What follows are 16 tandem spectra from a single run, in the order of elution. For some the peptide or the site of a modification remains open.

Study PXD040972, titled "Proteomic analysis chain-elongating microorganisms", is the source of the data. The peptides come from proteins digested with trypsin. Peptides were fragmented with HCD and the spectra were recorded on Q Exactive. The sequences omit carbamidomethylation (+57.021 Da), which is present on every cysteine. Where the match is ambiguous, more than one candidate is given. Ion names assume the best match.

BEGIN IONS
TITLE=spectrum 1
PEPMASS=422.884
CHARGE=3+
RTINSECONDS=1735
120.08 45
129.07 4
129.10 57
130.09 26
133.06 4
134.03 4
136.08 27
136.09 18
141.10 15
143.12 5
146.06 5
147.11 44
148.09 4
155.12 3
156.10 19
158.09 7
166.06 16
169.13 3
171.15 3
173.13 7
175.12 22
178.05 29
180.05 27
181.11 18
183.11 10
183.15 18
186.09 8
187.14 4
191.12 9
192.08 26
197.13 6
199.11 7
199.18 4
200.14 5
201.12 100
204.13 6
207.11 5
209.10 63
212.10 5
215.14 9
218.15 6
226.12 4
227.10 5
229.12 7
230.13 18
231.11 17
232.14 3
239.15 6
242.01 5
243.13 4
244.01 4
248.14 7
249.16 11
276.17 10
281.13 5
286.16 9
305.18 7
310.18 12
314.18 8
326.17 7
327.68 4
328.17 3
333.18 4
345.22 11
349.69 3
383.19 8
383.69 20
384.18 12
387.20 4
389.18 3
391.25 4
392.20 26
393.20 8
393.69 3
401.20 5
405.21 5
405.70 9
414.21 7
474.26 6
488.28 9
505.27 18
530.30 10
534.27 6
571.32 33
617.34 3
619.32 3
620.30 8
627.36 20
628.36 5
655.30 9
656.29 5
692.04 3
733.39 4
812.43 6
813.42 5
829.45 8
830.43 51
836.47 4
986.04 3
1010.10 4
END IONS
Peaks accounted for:
ion	m/z
y1 +R	175.12
y2 +T	276.17
y4 +TQ	505.27
y5 +N(+0.98)	620.30
y6 +I	733.39
y7 +P	830.43
b2 +DI	229.12
b5 +AHP	534.27
y1-17	158.09
y3-17	387.20
y7-18	812.43
y7-17	813.42
a2	201.12
int(PIN(+0.98))	326.17
Candidate: DIAHPIN(+0.98)TQTR
Estimated confidence: 95%
Alternative assignments: nothing close
PTMs: deamidation on N7
Backbone bonds with an ion: 7 of 10
Neutral mass: 1265.630 Da

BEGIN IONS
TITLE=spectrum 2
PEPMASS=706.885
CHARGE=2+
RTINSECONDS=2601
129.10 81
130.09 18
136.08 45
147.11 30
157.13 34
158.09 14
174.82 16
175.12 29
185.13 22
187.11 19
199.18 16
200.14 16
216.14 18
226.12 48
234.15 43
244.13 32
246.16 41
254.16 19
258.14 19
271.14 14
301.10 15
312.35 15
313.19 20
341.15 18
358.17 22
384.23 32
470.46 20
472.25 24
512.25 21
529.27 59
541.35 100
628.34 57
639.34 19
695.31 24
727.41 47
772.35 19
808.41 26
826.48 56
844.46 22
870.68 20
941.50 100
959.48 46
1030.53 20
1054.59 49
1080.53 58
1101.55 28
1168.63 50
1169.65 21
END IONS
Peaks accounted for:
ion	m/z
y1 +R	175.12
y2 +A	246.16
y4 +PE	472.25
y5 +G	529.27
y6 +V	628.34
y7 +V	727.41
y8 +V	826.48
y9 +D	941.50
y10 +I	1054.59
y11 +N	1168.63
b2 +DK	244.13
b3 +N	358.17
y1-17	158.09
y5-17	512.25
b2-18	226.12
b3-17	341.15
a2	216.14
Candidate: DKNIDVVVGPEAR isolated at M+1
Estimated confidence: 99%
Alternative assignments: nothing close
PTMs: none
Backbone bonds with an ion: 10 of 12
Neutral mass: 1411.755 Da (M+1 peak)

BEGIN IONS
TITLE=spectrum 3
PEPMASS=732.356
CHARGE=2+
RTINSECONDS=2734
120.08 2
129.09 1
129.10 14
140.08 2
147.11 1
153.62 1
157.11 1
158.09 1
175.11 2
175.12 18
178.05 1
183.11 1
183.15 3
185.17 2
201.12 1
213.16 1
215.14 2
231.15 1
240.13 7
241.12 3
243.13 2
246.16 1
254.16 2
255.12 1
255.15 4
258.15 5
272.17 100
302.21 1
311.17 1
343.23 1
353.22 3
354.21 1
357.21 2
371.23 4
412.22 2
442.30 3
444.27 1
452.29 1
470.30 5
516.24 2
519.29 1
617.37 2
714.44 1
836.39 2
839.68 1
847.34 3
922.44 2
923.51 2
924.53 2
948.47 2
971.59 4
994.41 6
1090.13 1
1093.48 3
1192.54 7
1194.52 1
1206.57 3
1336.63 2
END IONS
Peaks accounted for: no ion series assigned
Candidate: unassigned
Neutral mass: 1462.697 Da

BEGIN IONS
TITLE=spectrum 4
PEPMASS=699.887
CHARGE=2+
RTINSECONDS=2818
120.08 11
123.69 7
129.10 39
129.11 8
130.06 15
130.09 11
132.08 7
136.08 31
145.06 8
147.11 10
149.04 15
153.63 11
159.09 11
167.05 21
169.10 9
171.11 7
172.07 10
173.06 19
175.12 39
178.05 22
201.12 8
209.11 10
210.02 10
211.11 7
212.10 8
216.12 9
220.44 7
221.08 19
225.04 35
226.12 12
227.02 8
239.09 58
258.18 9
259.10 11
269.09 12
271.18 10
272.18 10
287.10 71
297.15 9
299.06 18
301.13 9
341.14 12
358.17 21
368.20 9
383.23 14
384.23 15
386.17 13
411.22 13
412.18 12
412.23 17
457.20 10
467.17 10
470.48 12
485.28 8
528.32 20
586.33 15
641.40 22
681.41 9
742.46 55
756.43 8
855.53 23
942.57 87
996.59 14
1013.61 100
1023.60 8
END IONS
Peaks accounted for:
ion	m/z
y1 +K	147.11
y4 +NR(+14.02)P	528.32
y5 +L	641.40
y6 +T	742.46
y7 +I	855.53
y8 +S	942.57
y9 +A	1013.61
b2 +DG	173.06
b3 +N	287.10
b4 +V	386.17
b5 +A	457.20
y1-18	129.10
y1-17	130.09
b3-18	269.09
a2	145.06
a3	259.10
a4	358.17
int(VA)	171.11
int(GN)	172.07
int(SI)	201.12
Candidate: DGNVASITLNR(+14.02)PK
Estimated confidence: 60%
Alternative assignments: nothing close
Neutral mass: 1397.759 Da

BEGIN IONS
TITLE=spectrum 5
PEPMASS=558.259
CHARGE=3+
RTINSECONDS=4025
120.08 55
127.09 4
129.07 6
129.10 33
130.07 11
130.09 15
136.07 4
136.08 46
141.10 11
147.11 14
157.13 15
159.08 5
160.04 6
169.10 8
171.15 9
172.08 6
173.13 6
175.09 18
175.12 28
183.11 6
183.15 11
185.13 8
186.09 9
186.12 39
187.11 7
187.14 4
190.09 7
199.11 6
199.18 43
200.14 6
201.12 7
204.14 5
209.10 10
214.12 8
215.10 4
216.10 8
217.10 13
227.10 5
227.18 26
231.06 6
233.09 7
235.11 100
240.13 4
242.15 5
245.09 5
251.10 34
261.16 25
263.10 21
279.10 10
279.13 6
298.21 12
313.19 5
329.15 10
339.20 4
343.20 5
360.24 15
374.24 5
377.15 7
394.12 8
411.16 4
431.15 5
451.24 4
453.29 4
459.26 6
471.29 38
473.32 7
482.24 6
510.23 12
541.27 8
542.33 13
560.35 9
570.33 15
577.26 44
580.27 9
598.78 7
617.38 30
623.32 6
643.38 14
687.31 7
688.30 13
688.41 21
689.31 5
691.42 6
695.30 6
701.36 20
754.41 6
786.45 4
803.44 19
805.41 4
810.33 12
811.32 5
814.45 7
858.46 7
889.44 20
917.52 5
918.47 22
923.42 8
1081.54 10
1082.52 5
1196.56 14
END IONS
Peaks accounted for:
ion	m/z
y1 +R	175.12
y3 +GK	360.24
y4 +I	473.32
y5 +S	560.35
y6 +G	617.38
y7 +A	688.41
y8 +D	803.44
y9 +D	918.47
y10 +Y	1081.54
y10^2	541.27
y11 +D	1196.56
y11^2	598.78
b2 +DF	263.10
b3 +N	377.15
b2-18	245.09
a2	235.11
int(AGS)	216.10
int(NVD)	329.15
int(DYD)	394.12
immonium F	120.08
immonium Y	136.08
Candidate: DFNVDYDDAGSIGKR isolated at M+1
Estimated confidence: 99%
Alternative assignments: nothing close
PTMs: none
Backbone bonds with an ion: 12 of 14
Neutral mass: 1671.755 Da (M+1 peak)

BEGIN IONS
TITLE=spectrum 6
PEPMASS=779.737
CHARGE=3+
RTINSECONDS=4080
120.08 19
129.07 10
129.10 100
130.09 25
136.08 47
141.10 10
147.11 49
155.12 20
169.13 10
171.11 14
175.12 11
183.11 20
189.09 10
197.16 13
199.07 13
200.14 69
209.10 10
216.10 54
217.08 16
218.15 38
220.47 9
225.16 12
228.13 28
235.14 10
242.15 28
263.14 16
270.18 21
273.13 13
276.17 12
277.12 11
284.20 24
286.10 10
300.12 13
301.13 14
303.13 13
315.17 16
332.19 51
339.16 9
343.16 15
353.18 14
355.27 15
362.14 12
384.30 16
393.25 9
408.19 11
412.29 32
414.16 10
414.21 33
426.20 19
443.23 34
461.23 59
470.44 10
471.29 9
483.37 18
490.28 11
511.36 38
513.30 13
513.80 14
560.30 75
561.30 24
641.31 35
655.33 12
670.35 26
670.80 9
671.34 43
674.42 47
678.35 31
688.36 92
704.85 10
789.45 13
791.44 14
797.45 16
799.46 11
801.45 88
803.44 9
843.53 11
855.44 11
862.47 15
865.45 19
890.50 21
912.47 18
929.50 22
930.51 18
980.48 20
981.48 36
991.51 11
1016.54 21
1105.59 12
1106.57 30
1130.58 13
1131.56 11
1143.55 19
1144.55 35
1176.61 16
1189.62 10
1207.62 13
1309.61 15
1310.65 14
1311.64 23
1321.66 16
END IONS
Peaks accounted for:
ion	m/z
y1 +K	147.11
y2 +A	218.15
y3 +N	332.19
y4 +E	461.23
y5 +V	560.30
y6 +Q	688.36
y7 +I	801.45
y8 +Q	929.50
y9 +S	1016.54
y10 +N	1130.58
b4	412.29
b5 +V	511.36
b6 +Y	674.42
b7 +N(+0.98)	789.45
b8 +T	890.50
b10 +SE	1106.57
b11 +T	1207.62
b12 +N	1321.66
b13^2 +S	704.85
y1-18	129.10
y1-17	130.09
y2-18	200.14
y3-17	315.17
y4-18	443.23
y6-18	670.35
y6-17	671.34
y8-17	912.47
b2-17	225.16
b3-18^2	141.10
b11-18	1189.62
a4	384.30
a5	483.37
int(LG)	171.11
int(TS)	189.09
int(N(+0.98)T-18)	199.07
int(TN)	216.10
int(N(+0.98)T)	217.08
int(QV)	228.13
int(VY-28)	235.14
int(QI)	242.15
int(VY)	263.14
int(GIV)	270.18
int(LGI)	284.20
int(TNS)	303.13
int(VEN)	343.16
immonium Y	136.08
Candidate: KLGIVYN(+0.98)TSETNSQIQVENAK
Estimated confidence: 99%
Alternative assignments: nothing close
PTMs: deamidation on N7
Backbone bonds with an ion: 16 of 20
Neutral mass: 2336.189 Da

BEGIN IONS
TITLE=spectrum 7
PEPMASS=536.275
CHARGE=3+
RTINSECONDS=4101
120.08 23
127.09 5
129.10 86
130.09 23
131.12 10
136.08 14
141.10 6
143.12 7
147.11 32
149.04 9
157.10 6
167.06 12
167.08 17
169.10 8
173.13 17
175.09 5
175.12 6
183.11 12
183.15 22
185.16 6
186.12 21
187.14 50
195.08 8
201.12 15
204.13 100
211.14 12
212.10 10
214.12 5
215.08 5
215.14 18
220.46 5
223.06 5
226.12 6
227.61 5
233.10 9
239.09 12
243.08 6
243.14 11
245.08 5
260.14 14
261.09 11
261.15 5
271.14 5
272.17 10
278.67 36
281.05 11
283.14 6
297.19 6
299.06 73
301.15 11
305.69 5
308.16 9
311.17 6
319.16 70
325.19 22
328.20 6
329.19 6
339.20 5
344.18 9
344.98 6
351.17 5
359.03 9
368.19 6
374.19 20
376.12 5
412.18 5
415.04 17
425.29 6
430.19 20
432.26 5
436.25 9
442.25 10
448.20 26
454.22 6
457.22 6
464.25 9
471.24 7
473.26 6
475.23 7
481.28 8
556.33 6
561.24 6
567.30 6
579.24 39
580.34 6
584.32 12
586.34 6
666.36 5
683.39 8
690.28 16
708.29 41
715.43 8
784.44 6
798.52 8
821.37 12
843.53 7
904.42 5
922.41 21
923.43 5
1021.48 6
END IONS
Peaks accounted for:
ion	m/z
y1 +K	147.11
y2 +G	204.13
y3 +N(+0.98)	319.16
y4 +E	448.20
y5 +M	579.24
y6 +E	708.29
y7 +I	821.37
y8 +T	922.41
y9 +V	1021.48
b2 +MK	260.14
b3 +N	374.19
b4 +P	471.24
b5 +I	584.32
b6 +V	683.39
b7 +T	784.44
y1-18	129.10
y1-17	130.09
y2-18	186.12
y3-18	301.15
y4-18	430.19
y5-18	561.24
y6-18	690.28
y8-18	904.42
b4-17	454.22
b4-17^2	227.61
b5-17	567.30
b6-17	666.36
int(NPI)	325.19
int(TIE)	344.18
int(MEN(+0.98))	376.12
Candidate: MKNPIVTIEMEN(+0.98)GK isolated at M+2
Estimated confidence: 90%
Alternative assignments: nothing close
PTMs: deamidation on N12
Backbone bonds with an ion: 12 of 13
Neutral mass: 1605.803 Da (M+2 peak)

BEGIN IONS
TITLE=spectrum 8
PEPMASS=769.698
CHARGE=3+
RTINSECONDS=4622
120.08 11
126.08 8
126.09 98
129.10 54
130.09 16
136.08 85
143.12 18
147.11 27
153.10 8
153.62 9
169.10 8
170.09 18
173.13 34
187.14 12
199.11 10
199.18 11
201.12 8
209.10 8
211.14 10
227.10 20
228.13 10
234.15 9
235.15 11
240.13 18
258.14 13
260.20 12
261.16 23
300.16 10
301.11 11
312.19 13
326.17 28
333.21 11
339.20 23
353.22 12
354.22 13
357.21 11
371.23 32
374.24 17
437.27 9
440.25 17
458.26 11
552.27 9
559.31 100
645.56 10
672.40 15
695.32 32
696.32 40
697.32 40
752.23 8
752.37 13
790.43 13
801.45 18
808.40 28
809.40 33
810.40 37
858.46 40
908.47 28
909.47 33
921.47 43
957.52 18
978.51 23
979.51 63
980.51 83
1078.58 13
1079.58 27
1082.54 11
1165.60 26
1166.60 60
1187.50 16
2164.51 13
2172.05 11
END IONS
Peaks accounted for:
ion	m/z
y1 +K	147.11
y2 +S	234.15
y3 +V	333.21
y5 +PE	559.31
y6 +I	672.40
y8 +N(+0.98)A	858.46
y9 +V	957.52
y17^2	809.40
b3 +AGV	228.13
b14	1187.50
y1-18	129.10
y1-17	130.09
y23-64	2172.05
int(N(+0.98)AI)	300.16
int(PEV)	326.17
immonium Y	136.08
Candidate: AGVEEGM(+15.99)GPGGGTAYVN(+0.98)AIPEVSK
Estimated confidence: 85%
Alternative assignments: nothing close
PTMs: oxidation on M7 and deamidation on N17
Backbone bonds with an ion: 10 of 23
Neutral mass: 2306.072 Da

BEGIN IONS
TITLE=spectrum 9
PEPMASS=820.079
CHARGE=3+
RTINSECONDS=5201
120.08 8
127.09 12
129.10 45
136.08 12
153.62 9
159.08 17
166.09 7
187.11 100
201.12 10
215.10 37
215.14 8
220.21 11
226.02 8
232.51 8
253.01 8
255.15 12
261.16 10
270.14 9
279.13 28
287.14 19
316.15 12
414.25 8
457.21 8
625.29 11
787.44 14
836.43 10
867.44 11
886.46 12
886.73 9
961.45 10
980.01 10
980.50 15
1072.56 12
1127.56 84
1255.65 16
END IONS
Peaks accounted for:
ion	m/z
y4	414.25
y7 +FYE(+14.02)	867.44
y9 +PY	1127.56
y10 +K	1255.65
y16^2	886.46
b2 +DV	215.10
b3 +T	316.15
y2-17	255.15
a2	187.11
int(TG)	159.08
int(VT)	201.12
int(TGQ)	287.14
immonium F	120.08
immonium Y	136.08
Candidate: DVTGQSVTTGGTVKPYFYE(+14.02)AAPR
Estimated confidence: 35%
Alternative assignments: nothing close
Neutral mass: 2457.215 Da

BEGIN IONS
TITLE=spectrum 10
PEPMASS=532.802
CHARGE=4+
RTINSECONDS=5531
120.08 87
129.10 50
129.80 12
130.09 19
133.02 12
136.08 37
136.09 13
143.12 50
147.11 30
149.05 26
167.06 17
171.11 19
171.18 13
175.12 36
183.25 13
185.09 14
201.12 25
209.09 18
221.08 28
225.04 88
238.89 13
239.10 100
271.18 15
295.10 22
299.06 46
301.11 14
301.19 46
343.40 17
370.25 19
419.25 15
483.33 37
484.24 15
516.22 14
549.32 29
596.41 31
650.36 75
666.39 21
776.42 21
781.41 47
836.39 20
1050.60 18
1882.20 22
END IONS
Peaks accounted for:
ion	m/z
y1 +R	175.12
y4 +NFI	549.32
y5 +T	650.36
b4	370.25
b5 +L	483.33
b6 +L	596.41
y2-17	271.18
int(PEKE)	484.24
immonium F	120.08
Candidate: KAGILLPEKEPMAVTNFIR isolated at M+1
Estimated confidence: 90%
Alternative assignments: nothing close
PTMs: none
Backbone bonds with an ion: 6 of 18
Neutral mass: 2127.179 Da (M+1 peak)

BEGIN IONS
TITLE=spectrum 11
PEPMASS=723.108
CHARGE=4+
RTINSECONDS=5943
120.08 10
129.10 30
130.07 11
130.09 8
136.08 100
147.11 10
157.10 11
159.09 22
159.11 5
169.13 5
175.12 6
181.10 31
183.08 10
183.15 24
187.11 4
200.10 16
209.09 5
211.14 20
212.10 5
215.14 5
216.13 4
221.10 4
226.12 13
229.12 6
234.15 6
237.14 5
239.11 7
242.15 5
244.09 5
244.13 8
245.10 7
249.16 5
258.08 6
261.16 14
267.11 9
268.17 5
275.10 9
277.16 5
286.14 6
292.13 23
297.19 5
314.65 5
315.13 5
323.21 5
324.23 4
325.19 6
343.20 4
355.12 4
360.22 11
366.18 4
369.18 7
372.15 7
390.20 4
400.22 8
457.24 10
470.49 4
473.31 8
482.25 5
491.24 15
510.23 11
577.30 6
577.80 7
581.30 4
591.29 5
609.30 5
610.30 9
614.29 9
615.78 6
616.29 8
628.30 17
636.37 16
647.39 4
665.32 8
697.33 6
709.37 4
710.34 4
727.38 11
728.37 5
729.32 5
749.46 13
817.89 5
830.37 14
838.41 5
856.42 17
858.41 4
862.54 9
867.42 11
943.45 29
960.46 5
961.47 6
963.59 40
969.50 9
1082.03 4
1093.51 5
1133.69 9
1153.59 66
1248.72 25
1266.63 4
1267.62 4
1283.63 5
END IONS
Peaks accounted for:
ion	m/z
y1 +K	147.11
y2 +N	261.16
y3 +E	390.20
y4 +T	491.24
y5 +H	628.30
y5^2	314.65
y6 +V	727.38
y7 +E	856.42
y7^3	286.14
y8 +I	969.50
y10 +QW	1283.63
y17^3	728.37
b2 +VG	157.10
b3 +S	244.13
b4 +V	343.20
b6 +EH	609.30
b12^2	665.32
b15^2 +YIQ	867.42
b16^2 +W	960.46
y1-17	130.09
y5-18	610.30
y6-18	709.37
y6-17	710.34
y7-18	838.41
y10-17	1266.63
b3-18	226.12
b4-18	325.19
b6-18	591.29
b15-18^2	858.41
a2	129.10
a3	216.13
int(VEH)	366.18
immonium Y	136.08
immonium W	159.09
y10-17 iso1	1267.62
Candidate: VGSVEHPM(+15.99)LPEHYIQWIEVHTENK isolated at M+1
Estimated confidence: 98%
Alternative assignments: nothing close
PTMs: oxidation on M8
Backbone bonds with an ion: 16 of 23
Neutral mass: 2888.403 Da (M+1 peak)

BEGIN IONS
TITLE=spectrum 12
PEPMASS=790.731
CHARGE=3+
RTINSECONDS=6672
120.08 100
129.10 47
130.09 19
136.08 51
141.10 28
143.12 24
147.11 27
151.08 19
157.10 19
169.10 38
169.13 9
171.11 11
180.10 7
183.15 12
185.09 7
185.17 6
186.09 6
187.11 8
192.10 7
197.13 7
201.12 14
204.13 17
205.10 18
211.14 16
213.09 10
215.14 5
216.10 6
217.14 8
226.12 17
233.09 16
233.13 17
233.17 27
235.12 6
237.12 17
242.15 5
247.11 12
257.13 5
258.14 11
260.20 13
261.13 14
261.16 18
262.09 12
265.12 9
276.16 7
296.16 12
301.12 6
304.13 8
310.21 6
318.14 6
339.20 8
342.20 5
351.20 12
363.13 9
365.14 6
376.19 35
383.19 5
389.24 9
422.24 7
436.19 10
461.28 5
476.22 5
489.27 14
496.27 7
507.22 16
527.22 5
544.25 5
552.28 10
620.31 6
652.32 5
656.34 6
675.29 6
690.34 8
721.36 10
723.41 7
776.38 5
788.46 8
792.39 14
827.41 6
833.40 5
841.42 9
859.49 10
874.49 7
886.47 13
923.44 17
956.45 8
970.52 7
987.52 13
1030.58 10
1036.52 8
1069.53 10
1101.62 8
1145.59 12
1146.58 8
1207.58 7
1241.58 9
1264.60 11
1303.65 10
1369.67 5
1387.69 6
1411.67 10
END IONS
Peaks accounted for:
ion	m/z
y1 +K	147.11
y2 +I	260.20
y6	723.41
y7 +Y	886.47
y8 +T	987.52
y10 +GT	1145.59
b2 +IF	261.16
b3 +D	376.19
b4 +I	489.27
y1-18	129.10
y1-17	130.09
y12-18	1387.69
b10-17	1207.58
b11-17	1264.60
a2	233.17
a4	461.28
int(PYG)	318.14
int(DII)	342.20
int(M(+15.99)NT)	363.13
int(YNS)	365.14
int(IM(+15.99)NT)	476.22
immonium F	120.08
immonium Y	136.08
Candidate: IFDIIM(+15.99)NTPYGTTYNSYVIK isolated at M+1
Estimated confidence: 85%
Alternative assignments: nothing close
PTMs: oxidation on M6
Backbone bonds with an ion: 9 of 19
Neutral mass: 2369.171 Da (M+1 peak)

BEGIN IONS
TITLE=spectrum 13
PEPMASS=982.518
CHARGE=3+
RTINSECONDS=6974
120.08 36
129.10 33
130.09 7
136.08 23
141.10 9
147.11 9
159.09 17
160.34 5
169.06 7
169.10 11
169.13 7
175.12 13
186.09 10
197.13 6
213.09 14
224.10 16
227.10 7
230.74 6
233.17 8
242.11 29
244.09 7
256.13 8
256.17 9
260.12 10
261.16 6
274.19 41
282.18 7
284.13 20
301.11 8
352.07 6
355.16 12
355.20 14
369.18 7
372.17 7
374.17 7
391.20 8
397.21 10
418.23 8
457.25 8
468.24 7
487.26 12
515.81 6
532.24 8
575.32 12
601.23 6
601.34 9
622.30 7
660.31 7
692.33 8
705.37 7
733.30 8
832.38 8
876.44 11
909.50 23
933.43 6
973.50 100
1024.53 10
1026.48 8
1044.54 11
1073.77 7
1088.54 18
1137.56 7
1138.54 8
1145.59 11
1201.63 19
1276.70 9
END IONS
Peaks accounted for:
ion	m/z
y1 +K	147.11
y3 +M(+15.99)P	391.20
y6 +AET	692.33
y8 +AL	876.44
y9 +P	973.50
y9^2	487.26
y10 +D	1088.54
y11 +I	1201.63
b11	1276.70
y1-18	129.10
y1-17	130.09
y3-17	374.17
y9-64	909.50
y10-64	1024.53
b9-18	1044.54
int(AAI)	256.17
int(PLA)	282.18
int(PDA)	284.13
int(PDAA)	355.16
int(PLAD)	397.21
int(PDAAI)	468.24
immonium F	120.08
immonium Y	136.08
Candidate: IKYPLADFNLTPDAAIIDPALAETM(+15.99)PK isolated at M+1
Estimated confidence: 90%
Alternative assignments: nothing close
PTMs: oxidation on M25
Backbone bonds with an ion: 8 of 26
Neutral mass: 2944.532 Da (M+1 peak)

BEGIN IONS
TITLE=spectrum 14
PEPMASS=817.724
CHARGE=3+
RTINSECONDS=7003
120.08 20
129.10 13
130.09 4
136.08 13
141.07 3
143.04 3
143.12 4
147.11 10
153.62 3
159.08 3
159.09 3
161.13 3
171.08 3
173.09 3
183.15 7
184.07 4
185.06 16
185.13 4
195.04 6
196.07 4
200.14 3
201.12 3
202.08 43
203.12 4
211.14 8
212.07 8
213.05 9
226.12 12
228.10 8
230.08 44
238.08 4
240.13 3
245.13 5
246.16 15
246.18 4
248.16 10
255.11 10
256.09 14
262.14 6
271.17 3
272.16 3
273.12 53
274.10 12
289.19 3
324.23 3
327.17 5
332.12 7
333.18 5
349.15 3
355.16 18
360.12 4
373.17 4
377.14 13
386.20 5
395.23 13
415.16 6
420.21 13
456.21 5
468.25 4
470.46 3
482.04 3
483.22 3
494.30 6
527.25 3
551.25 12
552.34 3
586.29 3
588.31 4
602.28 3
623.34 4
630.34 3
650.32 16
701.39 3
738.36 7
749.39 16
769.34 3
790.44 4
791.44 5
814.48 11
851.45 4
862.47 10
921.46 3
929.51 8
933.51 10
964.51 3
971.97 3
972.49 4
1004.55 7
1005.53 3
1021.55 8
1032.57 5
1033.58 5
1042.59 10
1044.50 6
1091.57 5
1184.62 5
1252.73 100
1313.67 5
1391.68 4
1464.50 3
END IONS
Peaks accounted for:
ion	m/z
y1 +K	147.11
y2 +T	248.16
y3 +F	395.23
y4 +V	494.30
y5 +E	623.34
y6 +D	738.36
y7 +I	851.45
y9 +GL	1021.55
y10 +Y	1184.62
y11 +E	1313.67
y16^2	921.46
b2 +DN	230.08
b3 +F	377.14
y1-18	129.10
y1-17	130.09
b2-18	212.07
b2-17	213.05
b3-17	360.12
a2	202.08
a3	349.15
immonium F	120.08
immonium Y	136.08
Candidate: DNFMTAEEAKEYGLIDEVFTK isolated at M+1
Estimated confidence: 99%
Alternative assignments: nothing close
PTMs: none
Backbone bonds with an ion: 13 of 20
Neutral mass: 2450.150 Da (M+1 peak)

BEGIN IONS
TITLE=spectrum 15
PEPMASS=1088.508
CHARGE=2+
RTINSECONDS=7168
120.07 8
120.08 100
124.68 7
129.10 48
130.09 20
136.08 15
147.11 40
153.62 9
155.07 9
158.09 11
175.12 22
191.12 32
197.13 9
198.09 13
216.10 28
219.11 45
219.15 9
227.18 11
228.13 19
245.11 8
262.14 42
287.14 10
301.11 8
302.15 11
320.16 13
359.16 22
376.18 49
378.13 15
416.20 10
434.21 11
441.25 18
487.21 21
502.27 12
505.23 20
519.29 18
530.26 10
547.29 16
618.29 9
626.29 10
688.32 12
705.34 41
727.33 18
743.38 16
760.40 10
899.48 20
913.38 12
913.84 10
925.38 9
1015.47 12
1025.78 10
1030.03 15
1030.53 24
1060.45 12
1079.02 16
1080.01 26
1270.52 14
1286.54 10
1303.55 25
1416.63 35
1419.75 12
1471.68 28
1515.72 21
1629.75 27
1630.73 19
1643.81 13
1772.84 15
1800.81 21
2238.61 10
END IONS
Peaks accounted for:
ion	m/z
y1 +K	147.11
y2 +D	262.14
y3 +N	376.18
y4 +E	505.23
y6 +SL	705.34
y8 +AD(+21.98)	913.38
y9 +F	1060.45
y11 +NE	1303.55
y12 +L	1416.63
y13 +V	1515.72
y14 +N	1629.75
b2 +FA	219.11
b3 +T	320.16
b4 +N	434.21
b5 +L	547.29
b7 +NV	760.40
b13	1471.68
y1-18	129.10
y1-17	130.09
y2-17	245.11
y3-17	359.16
y4-18	487.21
y6-17	688.32
y11-17	1286.54
b3-18	302.15
b4-18	416.20
b5-17	530.26
b7-17	743.38
a2	191.12
a5	519.29
precursor-17^2	1080.01
int(TN-18)	198.09
int(TN)	216.10
int(NL)	228.13
int(ATN)	287.14
int(NLNV)	441.25
immonium F	120.08
Candidate: FATNLNVLNEFADSLENDK + a sodium ion in place of a proton (+21.982 Da) (site open)
Estimated confidence: 90%
Alternative assignments: nothing close
Neutral mass: 2175.001 Da

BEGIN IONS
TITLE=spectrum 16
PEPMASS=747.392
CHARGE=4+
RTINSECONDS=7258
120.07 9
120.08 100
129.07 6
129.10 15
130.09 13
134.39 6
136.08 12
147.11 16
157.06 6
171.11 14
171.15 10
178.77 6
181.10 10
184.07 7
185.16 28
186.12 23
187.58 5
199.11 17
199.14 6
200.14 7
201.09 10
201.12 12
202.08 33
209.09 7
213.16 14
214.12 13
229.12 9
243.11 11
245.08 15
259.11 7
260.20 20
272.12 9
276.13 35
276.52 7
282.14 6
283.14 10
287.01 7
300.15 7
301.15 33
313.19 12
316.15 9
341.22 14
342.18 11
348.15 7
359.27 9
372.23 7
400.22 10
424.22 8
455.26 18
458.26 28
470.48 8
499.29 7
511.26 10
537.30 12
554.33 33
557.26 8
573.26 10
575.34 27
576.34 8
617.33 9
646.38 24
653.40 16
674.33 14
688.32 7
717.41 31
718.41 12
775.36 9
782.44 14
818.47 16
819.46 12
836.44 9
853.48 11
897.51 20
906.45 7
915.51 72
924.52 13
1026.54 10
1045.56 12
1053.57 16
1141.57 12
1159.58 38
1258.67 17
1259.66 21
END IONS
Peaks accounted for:
ion	m/z
y1 +K	147.11
y2 +L	260.20
y3 +V	359.27
y5 +SE	575.34
y6 +A	646.38
y7 +A	717.41
y8 +T	818.47
y9 +P	915.51
y9^2	458.26
y11 +DE	1159.58
y12 +V	1258.67
b2 +VI	213.16
b3 +Q	341.22
b4 +N	455.26
b5 +V	554.33
b6 +V	653.40
b7 +E	782.44
b8 +A	853.48
b9 +A	924.52
b10 +E	1053.57
y1-18	129.10
y1-17	130.09
y9-18	897.51
y10-18	1026.54
y11-18	1141.57
b5-17	537.30
a2	185.16
int(PT-28)	171.11
int(VV-28)	171.15
int(PT-18)	181.10
int(NV-28)	186.12
int(PT)	199.11
int(VV)	199.14
int(EA)	201.09
int(VE-28)	201.12
int(SN)	202.08
int(NV)	214.12
int(VE)	229.12
int(QN)	243.11
int(DE)	245.08
int(EAA)	272.12
int(FQ)	276.13
int(VEA-18)	282.14
int(VSN-18)	283.14
int(VEA)	300.15
int(VSN)	301.15
int(NVV)	313.19
int(SEV)	316.15
int(QNV)	342.18
int(AEF)	348.15
int(VSNV)	400.22
int(PTAASE)	557.26
immonium F	120.08
Candidate: VIQNVVEAAEFQVSNVVDEPTAASEVLK isolated at M+1
Estimated confidence: 95%
Alternative assignments: nothing close
PTMs: none
Backbone bonds with an ion: 19 of 27
Neutral mass: 2985.539 Da (M+1 peak)